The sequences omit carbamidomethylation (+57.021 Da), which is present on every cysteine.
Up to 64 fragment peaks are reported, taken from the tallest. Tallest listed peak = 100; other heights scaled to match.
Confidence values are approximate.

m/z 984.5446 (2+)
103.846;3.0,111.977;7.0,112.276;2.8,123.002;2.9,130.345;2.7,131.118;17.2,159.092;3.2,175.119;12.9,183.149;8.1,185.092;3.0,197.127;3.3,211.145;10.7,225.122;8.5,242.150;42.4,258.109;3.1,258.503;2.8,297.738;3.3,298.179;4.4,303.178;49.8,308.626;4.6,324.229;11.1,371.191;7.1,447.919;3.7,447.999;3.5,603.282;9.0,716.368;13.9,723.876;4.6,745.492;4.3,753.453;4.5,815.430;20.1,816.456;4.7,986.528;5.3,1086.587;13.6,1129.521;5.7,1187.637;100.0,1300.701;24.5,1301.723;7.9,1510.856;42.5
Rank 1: LQESPLITTAVVLGQDQR
Confidence in the match: 0.99
Modified residues: none
Chemical formula: C85H146N24O29
Explained intensity: 74%
Cleavages seen: 10 of 17
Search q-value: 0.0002
Source protein: AMP-binding protein (TPE_0470, S6A2U2)
Position in protein: 524-541
Measured neutral mass: 1967.075 Da
Annotation: 175.119 -> y1; 183.149 -> PL-CO internal; 185.092 -> SP internal; 211.145 -> PL internal; 225.122 -> b2-NH3; 242.150 -> b2; 258.109 -> QE internal; 303.178 -> y2; 324.229 -> PLI internal; 371.191 -> b3; 603.282 -> y5; 716.368 -> y6; 815.430 -> y7; 1086.587 -> y10; 1187.637 -> y11; 1510.856 -> y14

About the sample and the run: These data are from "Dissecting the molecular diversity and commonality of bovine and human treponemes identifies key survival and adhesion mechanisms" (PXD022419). Sample conditions: organism: Treponema pedis; material: cell pellet. Digestion enzyme: trypsin. Instrument: Q Exactive.